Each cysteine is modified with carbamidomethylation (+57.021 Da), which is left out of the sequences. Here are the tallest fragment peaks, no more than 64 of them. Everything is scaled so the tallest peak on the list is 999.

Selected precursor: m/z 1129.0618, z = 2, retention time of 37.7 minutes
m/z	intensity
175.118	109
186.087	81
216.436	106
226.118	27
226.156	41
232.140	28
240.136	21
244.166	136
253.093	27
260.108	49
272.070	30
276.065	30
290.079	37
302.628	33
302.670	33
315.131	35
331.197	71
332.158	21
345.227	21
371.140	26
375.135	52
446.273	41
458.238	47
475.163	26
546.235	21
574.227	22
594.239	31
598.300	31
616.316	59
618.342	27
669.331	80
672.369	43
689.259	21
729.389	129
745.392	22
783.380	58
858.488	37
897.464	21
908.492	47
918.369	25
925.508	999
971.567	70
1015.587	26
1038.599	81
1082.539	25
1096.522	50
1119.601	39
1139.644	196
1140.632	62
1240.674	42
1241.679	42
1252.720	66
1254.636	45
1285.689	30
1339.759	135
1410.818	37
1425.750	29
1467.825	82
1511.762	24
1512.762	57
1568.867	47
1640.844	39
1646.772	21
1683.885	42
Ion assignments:
175.12  y(1) +R
232.14  y(2) +G
345.23  y(3) +L
446.27  y(4) +T
672.37  y(6) +PE
729.39  y(7) +G
925.51  y(9) +PV
1038.60  y(10) +I
1139.64  y(11) +T
1252.72  y(12) +I
1339.76  y(13) +S
1410.82  y(14) +A
1467.83  y(15) +G
1568.87  y(16) +T
1683.89  y(17) +D
186.09  b(2) +GQ
315.13  b(3) +E
475.16  b(4) +C
574.23  b(5) +V
689.26  b(6) +D
918.37  b(9) +TGA
908.49  y(9)-NH3
618.34  y(12)-NH3 2+
546.24  a(5)
260.11  internal CV
272.07  internal EC-H2O
290.08  internal EC
375.14  internal CVD
Best hit: GQECVDTGASITIPVGPETLGR - 99%
Chemical formula: C94H157N27O35S | Calculated monoisotopic mass: 2256.1056 Da | Mass error: +1.5 ppm | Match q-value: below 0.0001 | Source protein: ATP synthase subunit beta (EmuJ_000752000, A0A068YCF1) | Position in protein: 114-135 | Species: Echinococcus multilocularis

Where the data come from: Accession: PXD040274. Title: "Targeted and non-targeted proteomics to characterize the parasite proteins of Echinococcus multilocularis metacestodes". Taxon: Echinococcus multilocularis. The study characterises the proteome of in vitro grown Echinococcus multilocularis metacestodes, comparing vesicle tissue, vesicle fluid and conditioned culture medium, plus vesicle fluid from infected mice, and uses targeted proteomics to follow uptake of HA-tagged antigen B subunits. Experimental condition: material: metacestode vesicle tissue; method: nanoLC C18, Q Exactive, data-dependent label-free. Cleavage enzyme: trypsin. The data were collected using HCD fragmentation.